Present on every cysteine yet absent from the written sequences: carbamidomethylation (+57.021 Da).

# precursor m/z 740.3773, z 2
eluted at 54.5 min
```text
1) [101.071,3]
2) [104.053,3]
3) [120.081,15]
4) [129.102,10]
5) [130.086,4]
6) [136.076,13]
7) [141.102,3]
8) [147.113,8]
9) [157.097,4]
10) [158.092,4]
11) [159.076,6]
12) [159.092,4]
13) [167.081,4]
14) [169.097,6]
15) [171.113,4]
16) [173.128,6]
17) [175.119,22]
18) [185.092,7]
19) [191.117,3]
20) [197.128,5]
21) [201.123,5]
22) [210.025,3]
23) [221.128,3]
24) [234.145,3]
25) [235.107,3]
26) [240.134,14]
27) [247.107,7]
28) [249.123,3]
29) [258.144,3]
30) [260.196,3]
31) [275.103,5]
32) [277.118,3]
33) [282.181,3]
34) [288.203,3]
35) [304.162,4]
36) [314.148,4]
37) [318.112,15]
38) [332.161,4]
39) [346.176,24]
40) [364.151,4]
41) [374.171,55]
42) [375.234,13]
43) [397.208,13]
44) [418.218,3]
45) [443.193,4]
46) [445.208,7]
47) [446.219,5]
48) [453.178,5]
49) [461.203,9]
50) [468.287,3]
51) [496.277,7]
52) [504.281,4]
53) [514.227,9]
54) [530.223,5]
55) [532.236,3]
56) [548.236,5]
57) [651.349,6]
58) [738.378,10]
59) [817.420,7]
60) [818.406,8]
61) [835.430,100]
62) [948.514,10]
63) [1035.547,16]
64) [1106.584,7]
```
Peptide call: (-17.03)-QYVASLPSFESIR - 99%
PTMs: cyclisation to pyroglutamate on the N-terminus
Precursor error: -0.3 ppm
Matched intensity: 78%
Cleavages seen: 11 of 12
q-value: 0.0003
Source protein: Apolipophorins (apolpp, Q9V496)
Precursor neutral mass: 1478.740 Da
Stretches of unproven order: Q1-Y2
Ions assigned: y7+ at 835.430, b3+ at 374.171, a3+ at 346.176, y1+ at 175.119, y9+ at 1035.547, imm. F at 120.081, internal-VAS-H2O at 240.134, y3+ at 375.234, imm. Y at 136.076, y6+ at 738.378, y8+ at 948.514, b5-H2O+ at 514.227, internal-PSFE at 461.203, y7-NH3+ at 818.406, internal-PS at 185.092, b4+ at 445.208, y10+ at 1106.584, y7-H2O+ at 817.420, a2+ at 247.107, internal-SL-CO at 173.128, y5+ at 651.349, internal-AS at 159.076, b2+ at 275.103, internal-PSFES at 548.236, internal-SL at 201.123, internal-PS-H2O at 167.081, y4+ at 504.281, internal-PSF-H2O at 314.148, internal-SFE at 364.151, y1-NH3+ at 158.092, internal-VA at 171.113, internal-PSF at 332.161, internal-PS-CO at 157.097, y2+ at 288.203, b5+ at 532.236, y7++ at 418.218, internal-FE-CO at 249.123, internal-VAS at 258.144, imm. Q at 101.071, internal-FE at 277.118, internal-SF at 235.107

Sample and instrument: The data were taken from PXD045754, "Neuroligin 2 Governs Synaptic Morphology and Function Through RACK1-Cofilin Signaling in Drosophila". Sampled organism(s): Drosophila melanogaster. Sample details: extract: affinity pull-down. Proteins were digested with trypsin. Measured on Q Exactive (HCD).